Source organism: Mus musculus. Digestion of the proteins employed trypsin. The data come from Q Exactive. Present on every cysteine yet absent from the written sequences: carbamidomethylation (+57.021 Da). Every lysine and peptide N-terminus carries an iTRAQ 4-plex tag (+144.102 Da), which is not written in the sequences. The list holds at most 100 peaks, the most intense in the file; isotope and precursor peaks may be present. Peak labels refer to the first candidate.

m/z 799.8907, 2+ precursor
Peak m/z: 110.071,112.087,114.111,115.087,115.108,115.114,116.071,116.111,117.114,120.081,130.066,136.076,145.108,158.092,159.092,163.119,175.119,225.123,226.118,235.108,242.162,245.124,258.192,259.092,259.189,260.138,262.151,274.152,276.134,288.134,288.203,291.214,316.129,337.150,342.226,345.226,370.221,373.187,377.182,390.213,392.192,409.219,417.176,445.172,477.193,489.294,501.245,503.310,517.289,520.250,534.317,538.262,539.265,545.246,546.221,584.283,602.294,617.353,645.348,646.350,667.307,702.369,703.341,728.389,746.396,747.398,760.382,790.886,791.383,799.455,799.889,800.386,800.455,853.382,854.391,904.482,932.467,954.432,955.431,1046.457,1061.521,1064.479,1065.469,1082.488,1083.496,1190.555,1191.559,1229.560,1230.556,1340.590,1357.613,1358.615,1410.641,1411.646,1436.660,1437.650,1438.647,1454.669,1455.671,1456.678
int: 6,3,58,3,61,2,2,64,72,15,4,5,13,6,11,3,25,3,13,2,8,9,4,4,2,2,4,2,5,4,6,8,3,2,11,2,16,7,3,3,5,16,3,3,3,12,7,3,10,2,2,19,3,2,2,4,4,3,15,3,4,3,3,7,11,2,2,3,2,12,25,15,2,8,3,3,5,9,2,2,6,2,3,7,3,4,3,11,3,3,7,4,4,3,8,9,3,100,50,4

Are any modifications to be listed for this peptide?
No, nothing to report.

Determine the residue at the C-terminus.
Arginine (R).

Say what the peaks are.
y1+ 175.119
y2+ 262.151
y3+ 409.219
y4+ 538.262
y5+ 667.307
y6+ 853.382
y7+ 954.432
y8+ 1082.488
y9+ 1229.560
y10+ 1357.613
b1+ 242.162
b2+ 370.221
b3+ 517.289
b4+ 645.348
b5+ 746.396
b6+ 932.467
b7+ 1061.521
b8+ 1190.555
y1-NH3+ 158.092
y2-NH3+ 245.124
y3-NH3+ 392.192
y4-H2O+ 520.250
y8-H2O+ 1064.479
y8-NH3+ 1065.469
y10-NH3+ 1340.590
b5-H2O+ 728.389
a2+ 342.226
a3+ 489.294
a4+ 617.353
a6+ 904.482
precursor-H2O++ 790.886
precursor++ 799.889
int(FS) 235.108
int(EE) 259.092
int(TW-CO) 260.138
int(QF) 276.134
int(TW) 288.134
int(WE) 316.129
int(FQT) 377.182
int(TWE) 417.176
int(WEE) 445.172
int(TWEE) 546.221
immonium R-NH3 112.087
immonium F 120.081
immonium W 159.092
cleaved tag 145.108
reporter ion 114.111
reporter ion 115.108
reporter ion 115.114
reporter ion 116.111
reporter ion 117.114
y4+ isotope 539.265
b4+ isotope 646.350
b5+ isotope 747.398
precursor-H2O++ isotope 791.383
precursor++ isotope 800.386
y6+ isotope 854.391
y7+ isotope 955.431
y8+ isotope 1083.496
b8+ isotope 1191.559
y9+ isotope 1230.556
y10+ isotope 1358.615

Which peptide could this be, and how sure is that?
PQFQTWEEFSR
Posterior probability: 99%
Lower-ranked matches: none in contention